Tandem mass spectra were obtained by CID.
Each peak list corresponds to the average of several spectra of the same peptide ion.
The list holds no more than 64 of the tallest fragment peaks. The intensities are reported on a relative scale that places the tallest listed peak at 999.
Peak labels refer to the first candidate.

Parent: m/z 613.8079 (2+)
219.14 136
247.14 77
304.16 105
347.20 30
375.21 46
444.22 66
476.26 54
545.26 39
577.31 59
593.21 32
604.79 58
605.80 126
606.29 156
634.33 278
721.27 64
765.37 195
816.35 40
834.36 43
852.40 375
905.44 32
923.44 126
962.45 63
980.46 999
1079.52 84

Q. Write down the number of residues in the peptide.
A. Residue count: 12.

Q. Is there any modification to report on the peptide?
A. No, there is none to report.

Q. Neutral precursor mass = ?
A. (m/z − 1.00728) × 2 = 1225.601 Da.

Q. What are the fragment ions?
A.
y10: 980.46
y6: 634.33
y7: 765.37
a2: 219.14
y9: 923.44
b3: 304.16
y11: 1079.52
b2: 247.14
b5-H2O: 444.22
y10-H2O: 962.45
y5: 577.31
precursor-H2O 2+: 604.79
y4: 476.26
y3: 375.21
b9-H2O: 834.36

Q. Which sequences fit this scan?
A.
#1 FVGASMGTTDLK: 99%

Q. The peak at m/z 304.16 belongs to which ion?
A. The peak at m/z 304.16 is assigned to b3, which represents the first 3 residues (FVG), charge 1+.